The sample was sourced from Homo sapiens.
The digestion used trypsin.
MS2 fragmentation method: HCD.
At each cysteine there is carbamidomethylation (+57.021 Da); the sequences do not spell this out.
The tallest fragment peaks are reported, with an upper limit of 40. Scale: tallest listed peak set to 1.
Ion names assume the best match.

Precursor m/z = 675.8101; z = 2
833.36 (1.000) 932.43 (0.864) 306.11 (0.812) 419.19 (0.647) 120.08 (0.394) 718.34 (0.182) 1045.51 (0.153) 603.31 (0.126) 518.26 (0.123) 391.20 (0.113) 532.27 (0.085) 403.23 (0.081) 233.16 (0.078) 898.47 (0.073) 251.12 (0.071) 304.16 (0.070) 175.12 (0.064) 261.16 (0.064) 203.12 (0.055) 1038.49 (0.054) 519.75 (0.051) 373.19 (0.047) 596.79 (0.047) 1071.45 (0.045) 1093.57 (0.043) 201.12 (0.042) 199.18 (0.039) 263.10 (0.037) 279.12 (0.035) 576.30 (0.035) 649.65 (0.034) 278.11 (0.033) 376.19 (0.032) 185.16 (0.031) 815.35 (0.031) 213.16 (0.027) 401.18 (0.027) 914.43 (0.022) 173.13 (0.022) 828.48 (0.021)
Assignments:
ion	m/z
y1 +R	175.12
y2 +E	304.16
y3 +V	403.23
y4 +E	532.27
y5 +A	603.31
y6 +D	718.34
y7 +D	833.36
y8 +V	932.43
y9 +L	1045.51
y10++ +F	596.79
b2 +[Carbamyl]-DF	306.11
b3 +L	419.19
b4 +V	518.26
y7-H2O	815.35
y8-H2O	914.43
b3-H2O	401.18
a2	278.11
a3	391.20
int LV-CO	185.16
int LV	213.16
int FL-CO	233.16
int FL	261.16
immonium F	120.08
Likeliest peptide: [Carbamyl]-DFLVDDAEVER
Conf.: 99%
Precursor mass error: -3.2 ppm; Cleavages seen: 10 of 10; Taxon: Homo sapiens; Measured neutral mass: 1349.606 Da; Residues whose order the peaks leave open: none